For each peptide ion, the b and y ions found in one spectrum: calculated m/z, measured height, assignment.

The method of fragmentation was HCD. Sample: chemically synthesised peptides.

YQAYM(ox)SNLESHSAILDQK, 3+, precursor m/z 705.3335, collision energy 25
m/z 147.113 rel_int 26 assignment y1
m/z 275.171 rel_int 128 assignment y2
m/z 292.129 rel_int 492 assignment b2
m/z 363.166 rel_int 139 assignment b3
m/z 390.198 rel_int 33 assignment y3
m/z 456.251 rel_int 17 assignment y8 2+
m/z 499.767 rel_int 29 assignment y9 2+
m/z 503.282 rel_int 38 assignment y4
m/z 526.230 rel_int 16 assignment b4
m/z 564.288 rel_int 25 assignment y10 2+
m/z 616.366 rel_int 22 assignment y5
m/z 620.830 rel_int 11 assignment y11 2+
m/z 677.852 rel_int 29 assignment y12 2+
m/z 687.404 rel_int 13 assignment y6
m/z 721.368 rel_int 95 assignment y13 2+
m/z 749.817 rel_int 24 assignment b13 2+
m/z 774.436 rel_int 33 assignment y7
m/z 794.885 rel_int 137 assignment y14 2+
m/z 806.359 rel_int 11 assignment b14 2+
m/z 876.417 rel_int 263 assignment y15 2+
m/z 911.495 rel_int 22 assignment y8
m/z 911.936 rel_int 999 assignment y16 2+
m/z 920.415 rel_int 53 assignment b16 2+
m/z 975.965 rel_int 32 assignment y17 2+
m/z 987.424 rel_int 31 assignment b8
m/z 998.527 rel_int 40 assignment y9
m/z 1116.467 rel_int 25 assignment b9
m/z 1127.569 rel_int 23 assignment y10
m/z 1441.728 rel_int 13 assignment y13

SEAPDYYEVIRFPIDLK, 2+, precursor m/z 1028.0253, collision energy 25
m/z 147.113 rel_int 137 assignment y1
m/z 217.082 rel_int 193 assignment b2
m/z 260.197 rel_int 999 assignment y2
m/z 288.119 rel_int 131 assignment b3
m/z 375.224 rel_int 142 assignment y3
m/z 385.172 rel_int 13 assignment b4
m/z 488.308 rel_int 14 assignment y4
m/z 500.199 rel_int 37 assignment b5
m/z 585.361 rel_int 226 assignment y5
m/z 663.262 rel_int 100 assignment b6
m/z 696.898 rel_int 12 assignment y11 2+
m/z 732.429 rel_int 178 assignment y6
m/z 735.849 rel_int 16 assignment b12 2+
m/z 778.430 rel_int 270 assignment y12 2+
m/z 784.375 rel_int 16 assignment b13 2+
m/z 826.325 rel_int 61 assignment b7
m/z 884.469 rel_int 973 assignment y14 2+
m/z 888.530 rel_int 221 assignment y7
m/z 898.430 rel_int 62 assignment b15 2+
m/z 919.988 rel_int 560 assignment y15 2+
m/z 954.973 rel_int 91 assignment b16 2+
m/z 955.368 rel_int 64 assignment b8
m/z 984.509 rel_int 28 assignment y16 2+
m/z 1001.614 rel_int 170 assignment y8
m/z 1054.436 rel_int 65 assignment b9
m/z 1100.683 rel_int 109 assignment y9
m/z 1167.520 rel_int 63 assignment b10
m/z 1229.725 rel_int 138 assignment y10
m/z 1323.622 rel_int 101 assignment b11
m/z 1392.789 rel_int 124 assignment y11
m/z 1470.690 rel_int 121 assignment b12
m/z 1555.852 rel_int 39 assignment y12
m/z 1670.879 rel_int 23 assignment y13
m/z 1680.827 rel_int 62 assignment b14
m/z 1767.932 rel_int 85 assignment y14
m/z 1795.854 rel_int 360 assignment b15
m/z 1838.969 rel_int 13 assignment y15
m/z 1908.938 rel_int 36 assignment b16

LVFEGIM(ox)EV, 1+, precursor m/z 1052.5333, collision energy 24
m/z 213.160 rel_int 23 assignment b2
m/z 360.228 rel_int 19 assignment b3
m/z 394.164 rel_int 470 assignment y3
m/z 489.271 rel_int 67 assignment b4
m/z 507.248 rel_int 146 assignment y4
m/z 546.292 rel_int 290 assignment b5
m/z 564.270 rel_int 322 assignment y5
m/z 659.376 rel_int 672 assignment b6
m/z 693.312 rel_int 442 assignment y6
m/z 806.412 rel_int 542 assignment b7
m/z 840.381 rel_int 999 assignment y7
m/z 935.454 rel_int 816 assignment b8
m/z 939.449 rel_int 19 assignment y8

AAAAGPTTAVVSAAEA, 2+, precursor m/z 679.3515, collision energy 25
m/z 143.081 rel_int 488 assignment b2
m/z 214.119 rel_int 822 assignment b3
m/z 219.098 rel_int 999 assignment y2
m/z 285.156 rel_int 679 assignment b4
m/z 290.135 rel_int 632 assignment y3
m/z 342.177 rel_int 620 assignment b5
m/z 361.172 rel_int 159 assignment y4
m/z 439.230 rel_int 45 assignment b6
m/z 448.204 rel_int 422 assignment y5
m/z 540.278 rel_int 138 assignment b7
m/z 547.272 rel_int 282 assignment y6
m/z 641.325 rel_int 287 assignment b8
m/z 646.341 rel_int 96 assignment y7
m/z 712.362 rel_int 391 assignment b9
m/z 717.378 rel_int 52 assignment y8
m/z 811.431 rel_int 918 assignment b10
m/z 818.425 rel_int 33 assignment y9
m/z 910.499 rel_int 822 assignment b11
m/z 997.531 rel_int 465 assignment b12
m/z 1016.526 rel_int 100 assignment y11
m/z 1068.568 rel_int 445 assignment b13
m/z 1073.547 rel_int 96 assignment y12
m/z 1139.605 rel_int 510 assignment b14
m/z 1144.584 rel_int 36 assignment y13

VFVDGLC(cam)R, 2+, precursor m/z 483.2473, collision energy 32
m/z 175.119 rel_int 93 assignment y1
m/z 247.144 rel_int 446 assignment b2
m/z 335.150 rel_int 32 assignment y2
m/z 346.213 rel_int 9 assignment b3
m/z 360.179 rel_int 5 assignment y6 2+
m/z 433.713 rel_int 5 assignment y7 2+
m/z 448.234 rel_int 22 assignment y3
m/z 461.239 rel_int 2 assignment b4
m/z 505.255 rel_int 631 assignment y4
m/z 620.282 rel_int 660 assignment y5
m/z 719.350 rel_int 999 assignment y6
m/z 866.419 rel_int 235 assignment y7

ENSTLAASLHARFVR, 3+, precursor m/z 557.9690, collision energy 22
m/z 175.119 rel_int 7 assignment y1
m/z 244.093 rel_int 76 assignment b2
m/z 324.701 rel_int 9 assignment y5 2+
m/z 331.125 rel_int 28 assignment b3
m/z 393.230 rel_int 19 assignment y6 2+
m/z 432.173 rel_int 16 assignment b4
m/z 449.772 rel_int 24 assignment y7 2+
m/z 493.288 rel_int 118 assignment y8 2+
m/z 528.807 rel_int 374 assignment y9 2+
m/z 545.257 rel_int 8 assignment b5
m/z 564.325 rel_int 999 assignment y10 2+
m/z 616.294 rel_int 7 assignment b6
m/z 620.867 rel_int 492 assignment y11 2+
m/z 671.391 rel_int 227 assignment y12 2+
m/z 714.907 rel_int 439 assignment y13 2+
m/z 771.929 rel_int 29 assignment y14 2+

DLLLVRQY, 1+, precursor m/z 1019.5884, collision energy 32
m/z 229.118 rel_int 311 assignment b2
m/z 310.140 rel_int 69 assignment y2
m/z 342.202 rel_int 837 assignment b3
m/z 455.286 rel_int 396 assignment b4
m/z 466.241 rel_int 110 assignment y3
m/z 554.355 rel_int 84 assignment b5
m/z 565.309 rel_int 65 assignment y4
m/z 678.393 rel_int 48 assignment y5
m/z 710.456 rel_int 351 assignment b6
m/z 791.477 rel_int 50 assignment y6
m/z 838.515 rel_int 117 assignment b7
m/z 904.561 rel_int 999 assignment y7

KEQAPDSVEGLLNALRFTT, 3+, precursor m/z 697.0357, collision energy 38
m/z 120.066 rel_int 162 assignment y1
m/z 221.113 rel_int 69 assignment y2
m/z 258.145 rel_int 63 assignment b2
m/z 335.164 rel_int 16 assignment b6 2+
m/z 378.680 rel_int 75 assignment b7 2+
m/z 386.203 rel_int 98 assignment b3
m/z 428.214 rel_int 29 assignment b8 2+
m/z 457.241 rel_int 327 assignment b4
m/z 492.735 rel_int 40 assignment b9 2+
m/z 521.246 rel_int 69 assignment b10 2+
m/z 524.283 rel_int 233 assignment y4
m/z 554.293 rel_int 29 assignment b5
m/z 577.788 rel_int 14 assignment b11 2+
m/z 637.367 rel_int 417 assignment y5
m/z 669.320 rel_int 190 assignment b6
m/z 708.404 rel_int 398 assignment y6
m/z 756.352 rel_int 376 assignment b7
m/z 822.447 rel_int 999 assignment y7
m/z 855.421 rel_int 247 assignment b8
m/z 861.463 rel_int 35 assignment b16 2+
m/z 935.531 rel_int 420 assignment y8
m/z 984.463 rel_int 61 assignment b9
m/z 1041.485 rel_int 431 assignment b10
m/z 1048.615 rel_int 41 assignment y9
m/z 1105.636 rel_int 133 assignment y10
m/z 1154.569 rel_int 146 assignment b11
m/z 1234.679 rel_int 53 assignment y11
m/z 1267.653 rel_int 19 assignment b12

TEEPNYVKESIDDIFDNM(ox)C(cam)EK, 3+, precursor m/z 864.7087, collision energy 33
m/z 147.113 rel_int 71 assignment y1
m/z 231.098 rel_int 999 assignment b2
m/z 276.155 rel_int 30 assignment y2
m/z 360.140 rel_int 237 assignment b3
m/z 436.186 rel_int 172 assignment y3
m/z 480.184 rel_int 79 assignment y7 2+
m/z 583.221 rel_int 66 assignment y4
m/z 697.264 rel_int 264 assignment y5
m/z 734.299 rel_int 53 assignment b6
m/z 812.291 rel_int 357 assignment y6
m/z 880.379 rel_int 31 assignment y14 2+
m/z 959.360 rel_int 493 assignment y7
m/z 1072.444 rel_int 101 assignment y8
m/z 1090.505 rel_int 30 assignment b9
m/z 1116.993 rel_int 54 assignment y18 2+
m/z 1187.471 rel_int 65 assignment y9
m/z 1290.621 rel_int 42 assignment b11
m/z 1302.498 rel_int 91 assignment y10
m/z 1631.656 rel_int 26 assignment y13
m/z 1759.751 rel_int 27 assignment y14

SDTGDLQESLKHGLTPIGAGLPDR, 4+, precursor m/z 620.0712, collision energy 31
m/z 175.119 rel_int 252 assignment y1
m/z 194.103 rel_int 122 assignment y3 2+
m/z 203.066 rel_int 280 assignment b2
m/z 250.645 rel_int 29 assignment y4 2+
m/z 290.146 rel_int 37 assignment y2
m/z 304.114 rel_int 40 assignment b3
m/z 314.674 rel_int 16 assignment y6 2+
m/z 387.199 rel_int 999 assignment y3
m/z 448.253 rel_int 144 assignment y9 2+
m/z 476.162 rel_int 44 assignment b5
m/z 498.777 rel_int 32 assignment y10 2+
m/z 500.283 rel_int 100 assignment y4
m/z 555.319 rel_int 20 assignment y11 2+
m/z 557.304 rel_int 526 assignment y5
m/z 560.613 rel_int 20 assignment b16 3+
m/z 589.246 rel_int 45 assignment b6
m/z 598.307 rel_int 31 assignment b17 3+
m/z 628.341 rel_int 141 assignment y6
m/z 652.359 rel_int 33 assignment y13 2+
m/z 685.363 rel_int 750 assignment y7
m/z 716.407 rel_int 23 assignment y14 2+
m/z 759.073 rel_int 130 assignment y22 3+
m/z 791.889 rel_int 114 assignment b15 2+
m/z 798.447 rel_int 77 assignment y8
m/z 816.465 rel_int 42 assignment y16 2+
m/z 895.500 rel_int 107 assignment y9
m/z 896.957 rel_int 56 assignment b17 2+
m/z 925.468 rel_int 72 assignment b18 2+
m/z 945.016 rel_int 34 assignment y18 2+
m/z 989.497 rel_int 140 assignment b20 2+
m/z 996.547 rel_int 28 assignment y10

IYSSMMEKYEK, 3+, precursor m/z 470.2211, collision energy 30
m/z 147.113 rel_int 343 assignment y1
m/z 276.155 rel_int 96 assignment y2
m/z 277.155 rel_int 156 assignment b2
m/z 414.202 rel_int 88 assignment y6 2+
m/z 439.219 rel_int 269 assignment y3
m/z 479.722 rel_int 343 assignment y7 2+
m/z 523.238 rel_int 460 assignment y8 2+
m/z 566.754 rel_int 999 assignment y9 2+
m/z 648.286 rel_int 604 assignment y10 2+
m/z 696.356 rel_int 437 assignment y5
m/z 827.397 rel_int 775 assignment y6
m/z 958.437 rel_int 399 assignment y7
m/z 1045.469 rel_int 382 assignment y8
m/z 1132.501 rel_int 237 assignment y9
m/z 1133.501 rel_int 112 assignment b9